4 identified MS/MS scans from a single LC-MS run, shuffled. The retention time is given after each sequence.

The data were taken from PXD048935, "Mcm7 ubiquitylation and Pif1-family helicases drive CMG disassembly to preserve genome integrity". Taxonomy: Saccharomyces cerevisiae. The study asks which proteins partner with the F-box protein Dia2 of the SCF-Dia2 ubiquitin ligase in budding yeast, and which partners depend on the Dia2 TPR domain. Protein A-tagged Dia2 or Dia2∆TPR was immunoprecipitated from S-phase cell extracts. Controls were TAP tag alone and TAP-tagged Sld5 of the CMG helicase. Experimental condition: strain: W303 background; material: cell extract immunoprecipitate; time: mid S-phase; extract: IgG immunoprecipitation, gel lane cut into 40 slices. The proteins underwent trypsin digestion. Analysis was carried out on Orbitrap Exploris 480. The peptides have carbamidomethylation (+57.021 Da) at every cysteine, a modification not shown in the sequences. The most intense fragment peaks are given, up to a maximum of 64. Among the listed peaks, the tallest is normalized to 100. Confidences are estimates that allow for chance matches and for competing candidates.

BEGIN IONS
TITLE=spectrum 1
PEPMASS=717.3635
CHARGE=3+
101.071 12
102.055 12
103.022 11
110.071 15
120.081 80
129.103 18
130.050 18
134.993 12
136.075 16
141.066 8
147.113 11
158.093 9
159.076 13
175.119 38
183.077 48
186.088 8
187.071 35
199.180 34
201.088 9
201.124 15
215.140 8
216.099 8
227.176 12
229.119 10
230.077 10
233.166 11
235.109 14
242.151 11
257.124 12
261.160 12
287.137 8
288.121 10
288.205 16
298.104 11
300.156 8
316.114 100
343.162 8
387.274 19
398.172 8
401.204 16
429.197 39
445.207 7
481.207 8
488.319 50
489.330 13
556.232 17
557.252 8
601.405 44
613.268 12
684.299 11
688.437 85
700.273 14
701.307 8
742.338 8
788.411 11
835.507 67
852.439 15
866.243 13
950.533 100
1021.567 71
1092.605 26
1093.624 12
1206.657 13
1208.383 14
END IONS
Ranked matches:
#1 [+42.0106]-SADLQQGTTNAADFSLTVLR (99%)
Annotated peaks: y1 = 175.119, y2 = 288.205, y3 = 387.274, y4 = 488.319, y5 = 601.405, y6 = 688.437, y7 = 835.507, y8 = 950.533, y9 = 1021.567, y10 = 1092.605, y11 = 1206.657, b1 = 130.050, b2 = 201.088, b3 = 316.114, b4 = 429.197, b5 = 557.252, b7 = 742.338, y1-NH3 = 158.093, y15-H2O^2 = 788.411, y16-H2O^2 = 852.439, b2-H2O = 183.077, b3-H2O = 298.104, a1 = 102.055, a3 = 288.121, a4 = 401.204, int GT-H2O = 141.066, int GT = 159.076, int QG = 186.088, int AD = 187.071, int SL = 201.124, int LT = 215.140, int TN = 216.099, int DL = 229.119, int FS = 235.109, int LQ = 242.151, int QQ = 257.124, int QGT = 287.137, int ADL = 300.156, imm(Q) = 101.071, imm(F) = 120.081
Retention time: 26.9 min

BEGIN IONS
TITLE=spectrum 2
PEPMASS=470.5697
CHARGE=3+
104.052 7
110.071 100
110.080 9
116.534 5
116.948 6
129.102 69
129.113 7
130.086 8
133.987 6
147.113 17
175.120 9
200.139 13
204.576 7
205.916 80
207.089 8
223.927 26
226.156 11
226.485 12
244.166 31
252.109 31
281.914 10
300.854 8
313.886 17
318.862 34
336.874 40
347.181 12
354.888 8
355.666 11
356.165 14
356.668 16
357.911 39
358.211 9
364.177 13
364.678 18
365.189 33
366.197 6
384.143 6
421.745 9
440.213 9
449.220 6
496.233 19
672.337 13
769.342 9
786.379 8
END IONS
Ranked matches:
#1 HNIMKNENANPK (99%)
Annotated peaks: y1 = 147.113, y2 = 244.166, y3 = 358.211, y6 = 672.337, y7 = 786.379, b2 = 252.109, b3 = 365.189, b4 = 496.233, y1-H2O = 129.102, y1-NH3 = 130.086, y2-H2O = 226.156, y7-NH3 = 769.342, y8-NH3^2 = 449.220, b3-H2O = 347.181, imm(M) = 104.052, imm(H) = 110.071
Retention time: 9.8 min

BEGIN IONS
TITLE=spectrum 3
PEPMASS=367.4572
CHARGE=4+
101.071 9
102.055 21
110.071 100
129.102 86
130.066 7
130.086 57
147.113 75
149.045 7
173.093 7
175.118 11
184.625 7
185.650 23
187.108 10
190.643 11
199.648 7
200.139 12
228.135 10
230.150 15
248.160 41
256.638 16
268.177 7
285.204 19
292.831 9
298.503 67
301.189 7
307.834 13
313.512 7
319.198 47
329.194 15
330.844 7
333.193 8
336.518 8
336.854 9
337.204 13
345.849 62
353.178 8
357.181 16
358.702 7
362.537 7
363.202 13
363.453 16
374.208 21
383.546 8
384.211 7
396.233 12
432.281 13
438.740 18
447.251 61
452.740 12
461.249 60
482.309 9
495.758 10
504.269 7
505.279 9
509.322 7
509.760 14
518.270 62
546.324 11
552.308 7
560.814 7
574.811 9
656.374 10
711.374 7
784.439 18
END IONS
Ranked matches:
#1 RKLEEQHNIATK (99%)
Annotated peaks: y1 = 147.113, y2 = 248.160, y3 = 319.198, y4 = 432.281, y5 = 546.324, y9^3 = 357.181, b2 = 285.204, b3^2 = 199.648, b5 = 656.374, b6 = 784.439, b7^2 = 461.249, b7^3 = 307.834, b8^2 = 518.270, b8^3 = 345.849, b9^2 = 574.811, b9^3 = 383.546, y1-H2O = 129.102, y1-NH3 = 130.086, y2-H2O = 230.150, y3-H2O = 301.189, y6-H2O^2 = 333.193, b2-NH3 = 268.177, b3-H2O^2 = 190.643, b4-H2O = 509.322, b7-NH3^2 = 452.740, b8-NH3^2 = 509.760, prec-NH3^4 = 363.202, int AT = 173.093, int NI-CO = 200.139, int NI = 228.135, imm(Q) = 101.071, imm(E) = 102.055, imm(H) = 110.071, prec-NH3^4 M+1 = 363.453
Retention time: 10.1 min

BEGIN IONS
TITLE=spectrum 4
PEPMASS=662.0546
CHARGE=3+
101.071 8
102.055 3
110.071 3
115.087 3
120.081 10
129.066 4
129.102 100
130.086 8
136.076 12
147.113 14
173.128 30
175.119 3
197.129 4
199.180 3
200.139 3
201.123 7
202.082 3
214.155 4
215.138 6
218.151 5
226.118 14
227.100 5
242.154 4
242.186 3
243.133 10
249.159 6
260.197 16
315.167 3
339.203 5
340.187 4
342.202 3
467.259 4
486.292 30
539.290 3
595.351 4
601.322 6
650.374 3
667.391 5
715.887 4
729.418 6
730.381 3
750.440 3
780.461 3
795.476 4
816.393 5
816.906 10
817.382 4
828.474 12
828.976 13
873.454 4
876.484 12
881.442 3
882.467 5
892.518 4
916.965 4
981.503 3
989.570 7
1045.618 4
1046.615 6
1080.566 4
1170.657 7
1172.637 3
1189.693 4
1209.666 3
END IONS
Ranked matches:
#1 SIKPQLQSLLFKDPELK (99%)
Annotated peaks: y1 = 147.113, y2 = 260.197, y4 = 486.292, y5 = 601.322, y6 = 729.418, y7 = 876.484, y8 = 989.570, y10 = 1189.693, y10^2 = 595.351, y14^2 = 828.474, y15^2 = 892.518, b2 = 201.123, b7 = 795.476, y1-H2O = 129.102, y1-NH3 = 130.086, y2-H2O = 242.186, y10-NH3 = 1172.637, y11-H2O^2 = 650.374, a2 = 173.128, int PQL = 339.203, int PEL = 340.187, int PQLQ = 467.259, imm(Q) = 101.071, imm(E) = 102.055, imm(F) = 120.081, y14^2 M+1 = 828.976
Retention time: 23.0 min